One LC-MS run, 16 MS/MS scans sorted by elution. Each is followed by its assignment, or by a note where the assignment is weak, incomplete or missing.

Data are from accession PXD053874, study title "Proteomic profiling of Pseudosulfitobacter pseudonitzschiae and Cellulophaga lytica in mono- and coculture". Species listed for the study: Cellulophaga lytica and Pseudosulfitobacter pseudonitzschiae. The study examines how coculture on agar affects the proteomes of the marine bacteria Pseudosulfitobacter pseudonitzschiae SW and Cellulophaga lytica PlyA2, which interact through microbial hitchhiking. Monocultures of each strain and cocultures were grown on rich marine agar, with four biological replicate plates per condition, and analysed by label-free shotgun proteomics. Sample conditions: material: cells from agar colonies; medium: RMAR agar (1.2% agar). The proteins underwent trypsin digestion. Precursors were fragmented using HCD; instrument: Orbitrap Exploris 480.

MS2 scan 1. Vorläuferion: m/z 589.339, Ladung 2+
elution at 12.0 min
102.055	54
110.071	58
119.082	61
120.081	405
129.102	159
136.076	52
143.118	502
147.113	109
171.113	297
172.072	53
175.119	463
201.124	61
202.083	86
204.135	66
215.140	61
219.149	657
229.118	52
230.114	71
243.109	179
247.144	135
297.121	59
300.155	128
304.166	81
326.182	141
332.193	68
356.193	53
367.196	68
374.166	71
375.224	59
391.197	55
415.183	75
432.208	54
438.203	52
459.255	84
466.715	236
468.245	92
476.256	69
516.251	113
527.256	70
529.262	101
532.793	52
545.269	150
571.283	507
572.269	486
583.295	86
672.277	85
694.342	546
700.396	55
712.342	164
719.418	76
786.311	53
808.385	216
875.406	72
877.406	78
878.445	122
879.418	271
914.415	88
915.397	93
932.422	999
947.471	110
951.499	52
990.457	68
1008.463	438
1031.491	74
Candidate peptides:
#1 ILNHIQPNTK, toss-up
Measured neutral mass: 1176.663 Da
Peaks accounted for: 110.07: H immonium, 129.10: y(1)-H2O+, 147.11: y(1)+, 459.26: y(4)+, 476.26: y(8)++, 532.79: y(9)++, 700.40: y(6)+, 719.42: b(6)+, 951.50: y(8)+
Further peaks fit a co-eluting peptide: AVEANPETYGK, 2+, precursor 589.79. Ions: 171.11: b(2)+, 204.14: y(2)+, 300.16: b(3)+, 367.20: y(3)+, 468.25: y(4)+, 694.34: y(6)+, 808.39: y(7)+, 879.42: y(8)+, 1008.46: y(9)+

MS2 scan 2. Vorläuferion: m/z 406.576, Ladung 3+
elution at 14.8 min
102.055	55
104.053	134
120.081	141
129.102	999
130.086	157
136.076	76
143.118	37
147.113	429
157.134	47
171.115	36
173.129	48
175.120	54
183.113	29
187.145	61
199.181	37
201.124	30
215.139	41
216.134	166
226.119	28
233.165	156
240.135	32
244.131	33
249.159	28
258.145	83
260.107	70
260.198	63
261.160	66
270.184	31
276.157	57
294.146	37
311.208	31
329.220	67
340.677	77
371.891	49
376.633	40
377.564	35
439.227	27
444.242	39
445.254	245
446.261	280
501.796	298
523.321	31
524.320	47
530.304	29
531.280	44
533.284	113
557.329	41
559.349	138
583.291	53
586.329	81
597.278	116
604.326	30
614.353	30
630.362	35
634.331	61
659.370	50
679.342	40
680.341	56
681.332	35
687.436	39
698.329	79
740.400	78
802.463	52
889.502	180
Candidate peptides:
#1 KDISLKVDTAK, likely
#2 LRANGFIDALK, long shot
The fragments do not clearly separate these candidates.
Measured neutral mass: 1216.706 Da
Peaks accounted for for the leading candidate: 129.10: y(1)-H2O+, 130.09: y(1)-NH3+, 147.11: y(1)+, 201.12: y(2)-NH3+, 216.13: a(2)+, 226.12: b(2)-H2O+, 244.13: b(2)+, 258.15: y(5)-H2O++, 329.22: a(3)+, 444.24: b(4)+, 533.28: y(5)+, 557.33: b(5)+

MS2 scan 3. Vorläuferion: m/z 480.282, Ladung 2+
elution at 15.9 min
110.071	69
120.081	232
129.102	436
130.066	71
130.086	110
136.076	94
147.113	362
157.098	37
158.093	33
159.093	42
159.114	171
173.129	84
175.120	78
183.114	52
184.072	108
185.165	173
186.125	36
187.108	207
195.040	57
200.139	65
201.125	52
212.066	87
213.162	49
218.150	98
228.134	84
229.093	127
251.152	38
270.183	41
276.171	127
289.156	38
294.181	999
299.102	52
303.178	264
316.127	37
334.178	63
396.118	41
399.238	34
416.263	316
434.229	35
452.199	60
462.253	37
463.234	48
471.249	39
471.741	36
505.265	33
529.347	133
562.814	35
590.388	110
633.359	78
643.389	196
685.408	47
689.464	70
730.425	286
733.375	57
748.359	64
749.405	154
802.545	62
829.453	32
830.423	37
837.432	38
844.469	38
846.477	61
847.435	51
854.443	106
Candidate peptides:
#1 LNVSNTAIK, toss-up
Measured neutral mass: 958.549 Da
Peaks accounted for: 129.10: y(1)-H2O+, 130.09: y(1)-NH3+, 147.11: y(1)+, 200.14: a(2)+, 228.13: b(2)+, 633.36: y(6)+, 829.45: y(8)-NH3+, 846.48: y(8)+
Further peaks fit a co-eluting peptide: NNSNILGAR, 2+, precursor 479.76. Ions: 175.12: y(1)+, 229.09: b(2)+, 303.18: y(3)+, 316.13: b(3)+, 416.26: y(4)+, 529.35: y(5)+, 643.39: y(6)+, 730.43: y(7)+, 844.47: y(8)+

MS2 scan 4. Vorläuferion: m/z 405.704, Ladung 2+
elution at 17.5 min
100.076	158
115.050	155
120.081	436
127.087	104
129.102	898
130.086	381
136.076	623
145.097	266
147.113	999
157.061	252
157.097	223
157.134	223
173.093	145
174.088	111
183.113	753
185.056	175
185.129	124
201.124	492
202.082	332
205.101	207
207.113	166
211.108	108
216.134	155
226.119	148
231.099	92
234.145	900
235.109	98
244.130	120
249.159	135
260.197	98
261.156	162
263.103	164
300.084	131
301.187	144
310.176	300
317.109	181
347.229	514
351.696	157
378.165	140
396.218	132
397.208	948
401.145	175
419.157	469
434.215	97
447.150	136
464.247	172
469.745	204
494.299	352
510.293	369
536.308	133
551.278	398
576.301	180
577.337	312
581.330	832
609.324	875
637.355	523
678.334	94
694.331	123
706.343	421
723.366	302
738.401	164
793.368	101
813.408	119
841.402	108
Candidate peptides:
#1 SNDFLSK, very likely
Organism: Cellulophaga lytica
Measured neutral mass: 809.393 Da
Order taken from the database: none
Peaks accounted for: 120.08: F immonium, 129.10: y(1)-H2O+, 130.09: y(1)-NH3+, 147.11: y(1)+, 174.09: a(2)+, 185.06: b(2)-NH3+, 202.08: b(2)+, 216.13: y(2)-H2O+, 234.15: y(2)+, 300.08: b(3)-NH3+, 317.11: b(3)+, 347.23: y(3)+, 447.15: b(4)-NH3+, 494.30: y(4)+, 609.32: y(5)+, 706.34: y(6)-NH3+, 723.37: y(6)+

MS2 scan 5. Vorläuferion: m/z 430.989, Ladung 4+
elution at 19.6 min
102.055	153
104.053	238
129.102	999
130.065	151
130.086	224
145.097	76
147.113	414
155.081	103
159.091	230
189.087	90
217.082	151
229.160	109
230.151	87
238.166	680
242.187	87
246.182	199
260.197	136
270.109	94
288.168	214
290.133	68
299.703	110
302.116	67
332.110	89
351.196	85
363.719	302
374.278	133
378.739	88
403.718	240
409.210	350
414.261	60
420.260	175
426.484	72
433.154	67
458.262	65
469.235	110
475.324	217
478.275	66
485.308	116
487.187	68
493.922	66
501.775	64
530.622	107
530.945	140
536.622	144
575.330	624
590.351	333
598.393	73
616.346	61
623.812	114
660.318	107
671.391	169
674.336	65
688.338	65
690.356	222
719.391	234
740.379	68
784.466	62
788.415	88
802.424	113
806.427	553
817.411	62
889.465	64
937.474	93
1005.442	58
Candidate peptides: unidentified
Measured neutral mass: 1719.927 Da

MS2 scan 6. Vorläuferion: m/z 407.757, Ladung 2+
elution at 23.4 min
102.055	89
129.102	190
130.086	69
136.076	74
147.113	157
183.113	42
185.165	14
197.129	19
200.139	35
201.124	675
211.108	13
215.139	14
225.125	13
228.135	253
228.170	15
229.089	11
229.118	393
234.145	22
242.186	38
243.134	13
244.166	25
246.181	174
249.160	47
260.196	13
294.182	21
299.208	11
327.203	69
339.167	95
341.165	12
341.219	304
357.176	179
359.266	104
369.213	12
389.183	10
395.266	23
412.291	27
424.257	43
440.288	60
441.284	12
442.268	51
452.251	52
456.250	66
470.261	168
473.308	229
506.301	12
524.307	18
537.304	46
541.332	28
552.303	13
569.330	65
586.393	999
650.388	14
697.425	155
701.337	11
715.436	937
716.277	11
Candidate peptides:
#1 VEINLVK, very likely
Organism: Cellulophaga lytica
Measured neutral mass: 813.499 Da
Order taken from the database: none
Peaks accounted for: 102.06: E immonium, 129.10: y(1)-H2O+, 130.09: y(1)-NH3+, 147.11: y(1)+, 200.14: internal-IN-CO, 201.12: a(2)+, 211.11: b(2)-H2O+, 215.14: internal-EI-CO, 225.13: internal-EI-H2O, 228.14: internal-IN, 228.17: y(2)-H2O+, 229.12: b(2)+, 243.13: internal-EI, 246.18: y(2)+, 327.20: internal-NLV, 339.17: internal-EIN-H2O, 341.22: internal-INL, 357.18: internal-EIN, 359.27: y(3)+, 440.29: internal-INLV, 456.25: b(4)+, 470.26: internal-EINL, 473.31: y(4)+, 541.33: a(5)+, 552.30: b(5)-NH3+, 569.33: b(5)+, 586.39: y(5)+, 650.39: b(6)-H2O+, 697.43: y(6)-H2O+, 715.44: y(6)+

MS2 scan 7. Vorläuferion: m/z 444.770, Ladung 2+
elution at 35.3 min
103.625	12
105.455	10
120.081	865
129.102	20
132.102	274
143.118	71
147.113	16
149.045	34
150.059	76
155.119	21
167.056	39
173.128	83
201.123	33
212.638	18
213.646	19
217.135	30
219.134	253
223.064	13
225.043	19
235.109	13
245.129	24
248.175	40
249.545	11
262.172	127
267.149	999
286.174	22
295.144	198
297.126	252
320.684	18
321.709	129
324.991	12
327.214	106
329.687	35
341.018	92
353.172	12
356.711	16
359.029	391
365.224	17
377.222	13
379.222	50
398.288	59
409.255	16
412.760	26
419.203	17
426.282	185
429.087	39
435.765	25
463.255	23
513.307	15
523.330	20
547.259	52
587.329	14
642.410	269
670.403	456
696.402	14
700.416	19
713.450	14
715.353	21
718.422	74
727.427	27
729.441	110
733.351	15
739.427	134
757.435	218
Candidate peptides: unidentified
Measured neutral mass: 887.525 Da

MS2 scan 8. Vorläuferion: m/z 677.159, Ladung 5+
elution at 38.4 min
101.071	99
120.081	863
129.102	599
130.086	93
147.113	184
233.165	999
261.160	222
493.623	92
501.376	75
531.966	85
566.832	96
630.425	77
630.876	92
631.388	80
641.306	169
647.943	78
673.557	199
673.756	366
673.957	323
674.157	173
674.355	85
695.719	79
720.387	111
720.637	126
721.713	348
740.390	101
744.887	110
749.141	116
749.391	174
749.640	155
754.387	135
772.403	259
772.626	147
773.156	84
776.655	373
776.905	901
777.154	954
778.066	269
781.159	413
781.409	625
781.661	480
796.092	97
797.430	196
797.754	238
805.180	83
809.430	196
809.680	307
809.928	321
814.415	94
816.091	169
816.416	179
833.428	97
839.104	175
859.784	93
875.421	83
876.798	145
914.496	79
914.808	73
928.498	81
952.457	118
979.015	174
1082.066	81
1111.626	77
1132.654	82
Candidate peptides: no peptide assigned
Measured neutral mass: 3380.759 Da

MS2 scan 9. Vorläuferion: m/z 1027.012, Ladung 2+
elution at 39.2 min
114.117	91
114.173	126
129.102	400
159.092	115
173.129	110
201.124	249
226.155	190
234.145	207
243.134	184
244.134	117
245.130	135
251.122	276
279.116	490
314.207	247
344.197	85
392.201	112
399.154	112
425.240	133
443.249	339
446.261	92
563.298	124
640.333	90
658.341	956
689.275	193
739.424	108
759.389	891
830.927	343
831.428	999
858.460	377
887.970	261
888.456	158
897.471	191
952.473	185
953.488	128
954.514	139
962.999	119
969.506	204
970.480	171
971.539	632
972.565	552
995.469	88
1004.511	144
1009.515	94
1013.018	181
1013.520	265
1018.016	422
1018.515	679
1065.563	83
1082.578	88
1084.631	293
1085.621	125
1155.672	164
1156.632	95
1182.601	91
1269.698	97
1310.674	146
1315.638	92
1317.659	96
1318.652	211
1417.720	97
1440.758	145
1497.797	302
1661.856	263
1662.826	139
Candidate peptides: unassigned
Measured neutral mass: 2052.009 Da
A peptide near this m/z would explain some peaks: SLLELGGNNAIIVTPDADIK, 2+, precursor 1027.06. Ions: 201.12: b(2)+, 314.21: b(3)+, 443.25: b(4)+, 446.26: y(4)+, 658.34: y(6)+, 759.39: y(7)+, 858.46: y(8)+, 969.51: b(10)+, 971.54: y(9)+, 1082.58: b(11)+, 1084.63: y(10)+, 1269.70: y(12)+, 1497.80: y(15)+

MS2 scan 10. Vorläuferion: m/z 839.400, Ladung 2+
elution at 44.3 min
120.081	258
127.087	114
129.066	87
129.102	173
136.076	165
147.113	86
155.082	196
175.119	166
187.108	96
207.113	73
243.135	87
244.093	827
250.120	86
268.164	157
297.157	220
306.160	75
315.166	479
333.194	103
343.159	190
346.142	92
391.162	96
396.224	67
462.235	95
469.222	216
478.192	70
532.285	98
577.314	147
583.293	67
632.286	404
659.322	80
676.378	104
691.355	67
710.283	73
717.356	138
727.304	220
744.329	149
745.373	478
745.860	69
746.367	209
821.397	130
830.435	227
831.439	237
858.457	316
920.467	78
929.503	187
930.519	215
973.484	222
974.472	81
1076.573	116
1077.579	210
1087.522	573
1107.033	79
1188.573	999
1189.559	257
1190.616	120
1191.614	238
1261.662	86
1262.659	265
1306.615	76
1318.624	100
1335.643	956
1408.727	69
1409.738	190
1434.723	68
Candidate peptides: unknown
Measured neutral mass: 1676.785 Da
A peptide near this m/z would explain some peaks: GPIFANFVLADEINR, 2+, precursor 838.45. Ions: 155.08: b(2)+, 175.12: y(1)+, 268.16: b(3)+, 717.36: y(6)+, 830.44: y(7)+, 929.50: y(8)+, 1076.57: y(9)+, 1190.62: y(10)+, 1261.66: y(11)+, 1408.73: y(12)+

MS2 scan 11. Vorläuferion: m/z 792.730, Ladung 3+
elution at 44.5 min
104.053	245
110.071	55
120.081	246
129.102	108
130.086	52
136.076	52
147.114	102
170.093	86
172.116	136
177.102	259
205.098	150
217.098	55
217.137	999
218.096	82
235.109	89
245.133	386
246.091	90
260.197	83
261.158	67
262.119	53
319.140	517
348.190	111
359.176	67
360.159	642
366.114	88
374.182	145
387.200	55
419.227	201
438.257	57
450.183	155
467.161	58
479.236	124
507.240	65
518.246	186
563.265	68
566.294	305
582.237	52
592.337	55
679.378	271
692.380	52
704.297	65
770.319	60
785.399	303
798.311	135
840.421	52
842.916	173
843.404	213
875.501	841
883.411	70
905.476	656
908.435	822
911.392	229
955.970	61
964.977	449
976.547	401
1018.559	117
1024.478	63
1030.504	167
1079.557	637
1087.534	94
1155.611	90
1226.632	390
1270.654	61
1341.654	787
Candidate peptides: no reliable match
Measured neutral mass: 2375.168 Da
A peptide near this m/z would explain some peaks: GFNMIMDGELDHLPESAFNLK, 3+, precursor 793.38. Ions: 147.11: y(1)+, 205.10: b(2)+, 260.20: y(2)+, 319.14: b(3)+, 450.18: b(4)+, 563.27: b(5)+, 679.38: y(6)+, 905.48: y(8)+, 1018.56: y(9)+, 1155.61: y(10)+

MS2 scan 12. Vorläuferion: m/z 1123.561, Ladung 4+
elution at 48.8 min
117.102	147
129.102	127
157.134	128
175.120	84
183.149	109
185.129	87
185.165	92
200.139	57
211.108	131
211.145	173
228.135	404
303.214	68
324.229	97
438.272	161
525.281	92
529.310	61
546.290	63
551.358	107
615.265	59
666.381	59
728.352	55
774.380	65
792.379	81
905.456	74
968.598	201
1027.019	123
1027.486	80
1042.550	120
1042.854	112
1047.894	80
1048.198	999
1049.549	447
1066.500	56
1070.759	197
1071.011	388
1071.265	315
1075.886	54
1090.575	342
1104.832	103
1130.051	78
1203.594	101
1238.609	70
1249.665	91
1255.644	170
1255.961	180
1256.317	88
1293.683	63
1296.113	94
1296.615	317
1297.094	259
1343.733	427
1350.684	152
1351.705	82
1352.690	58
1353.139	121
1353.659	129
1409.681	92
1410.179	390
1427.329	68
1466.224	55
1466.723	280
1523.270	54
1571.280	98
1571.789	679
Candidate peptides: unknown
Measured neutral mass: 4490.215 Da

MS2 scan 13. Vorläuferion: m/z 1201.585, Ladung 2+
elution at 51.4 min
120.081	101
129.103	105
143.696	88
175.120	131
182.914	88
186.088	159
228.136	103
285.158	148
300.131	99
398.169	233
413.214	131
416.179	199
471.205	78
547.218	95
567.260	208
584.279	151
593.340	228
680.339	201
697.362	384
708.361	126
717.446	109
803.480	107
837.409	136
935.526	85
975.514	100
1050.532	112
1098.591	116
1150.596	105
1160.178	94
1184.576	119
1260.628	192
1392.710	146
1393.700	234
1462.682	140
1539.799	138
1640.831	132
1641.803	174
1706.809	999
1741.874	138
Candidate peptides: unknown
Measured neutral mass: 2401.155 Da

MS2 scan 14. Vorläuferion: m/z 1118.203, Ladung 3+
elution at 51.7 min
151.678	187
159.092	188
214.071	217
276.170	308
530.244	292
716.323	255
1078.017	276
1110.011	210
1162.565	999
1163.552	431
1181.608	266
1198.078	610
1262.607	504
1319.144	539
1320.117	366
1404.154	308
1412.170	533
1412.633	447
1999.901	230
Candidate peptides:
#1 ADITEWLEAGINATYSITDKNGIQENNDTR, toss-up
Measured neutral mass: 3351.587 Da
Peaks accounted for: 159.09: W immonium, 276.17: y(2)+, 530.24: b(5)+, 716.32: b(6)+, 1162.57: y(21)++, 1198.08: y(22)++, 1262.61: y(23)++, 1319.14: y(24)++, 1412.17: y(25)++

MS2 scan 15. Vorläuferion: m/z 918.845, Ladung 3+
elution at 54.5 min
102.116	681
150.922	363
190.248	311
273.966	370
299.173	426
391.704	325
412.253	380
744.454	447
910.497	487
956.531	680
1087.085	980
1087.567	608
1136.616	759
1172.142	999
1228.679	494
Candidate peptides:
#1 NALLAVFTGSHSISEGLISLLVDNKR, toss-up
Measured neutral mass: 2753.513 Da
Peaks accounted for: 299.17: b(3)+, 412.25: b(4)+, 956.53: b(10)-H2O+, 1087.09: y(20)++, 1136.62: y(21)++, 1172.14: y(22)++, 1228.68: y(23)++

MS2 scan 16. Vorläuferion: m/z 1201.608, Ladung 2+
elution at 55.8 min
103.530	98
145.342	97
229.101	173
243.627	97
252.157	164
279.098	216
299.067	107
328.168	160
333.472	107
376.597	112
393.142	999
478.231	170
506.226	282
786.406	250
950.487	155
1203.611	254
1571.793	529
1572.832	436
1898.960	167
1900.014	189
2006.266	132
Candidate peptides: no peptide assigned
Measured neutral mass: 2401.201 Da